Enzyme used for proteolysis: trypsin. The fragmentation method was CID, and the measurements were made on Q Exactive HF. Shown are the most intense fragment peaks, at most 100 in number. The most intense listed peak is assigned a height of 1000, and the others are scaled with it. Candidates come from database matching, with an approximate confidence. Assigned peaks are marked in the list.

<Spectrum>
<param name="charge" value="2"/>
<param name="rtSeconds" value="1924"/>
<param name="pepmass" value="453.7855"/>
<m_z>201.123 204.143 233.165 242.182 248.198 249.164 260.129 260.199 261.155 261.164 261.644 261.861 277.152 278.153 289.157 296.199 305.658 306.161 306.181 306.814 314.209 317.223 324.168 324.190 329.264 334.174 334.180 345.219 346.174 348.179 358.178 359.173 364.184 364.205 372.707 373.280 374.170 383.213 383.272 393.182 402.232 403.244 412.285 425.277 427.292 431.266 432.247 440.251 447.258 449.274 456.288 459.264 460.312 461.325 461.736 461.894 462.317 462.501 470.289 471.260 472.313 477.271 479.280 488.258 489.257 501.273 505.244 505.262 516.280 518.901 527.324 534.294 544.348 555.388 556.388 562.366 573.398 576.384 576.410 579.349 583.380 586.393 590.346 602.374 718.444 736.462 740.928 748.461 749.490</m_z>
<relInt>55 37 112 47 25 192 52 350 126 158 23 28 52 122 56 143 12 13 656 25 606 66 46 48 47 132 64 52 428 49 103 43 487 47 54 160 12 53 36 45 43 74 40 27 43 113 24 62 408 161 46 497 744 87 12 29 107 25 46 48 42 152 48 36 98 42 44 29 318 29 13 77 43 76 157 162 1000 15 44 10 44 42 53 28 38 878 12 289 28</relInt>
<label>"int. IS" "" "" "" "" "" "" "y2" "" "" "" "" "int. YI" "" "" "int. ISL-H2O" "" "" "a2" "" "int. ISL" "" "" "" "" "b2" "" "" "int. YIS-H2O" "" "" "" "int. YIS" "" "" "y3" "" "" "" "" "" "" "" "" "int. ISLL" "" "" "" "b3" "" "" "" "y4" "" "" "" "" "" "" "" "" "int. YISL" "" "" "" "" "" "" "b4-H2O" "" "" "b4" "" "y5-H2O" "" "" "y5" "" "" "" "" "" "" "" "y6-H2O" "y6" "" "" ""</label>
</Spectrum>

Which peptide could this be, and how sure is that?
(+57.02)-IYISLLK
Estimated confidence: 0.90

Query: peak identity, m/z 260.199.
The peak at m/z 260.199 is assigned to y2, which represents the last 2 residues (LK), charge 1+.

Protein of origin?
Catenin delta-1 (Ctnnd1, P30999), residues 667 to 673; it is shared, with other genes numbering 1.

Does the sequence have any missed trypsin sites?
No, none.

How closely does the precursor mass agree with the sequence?
Theoretical m/z = 453.7866, thus error = -2.4 ppm.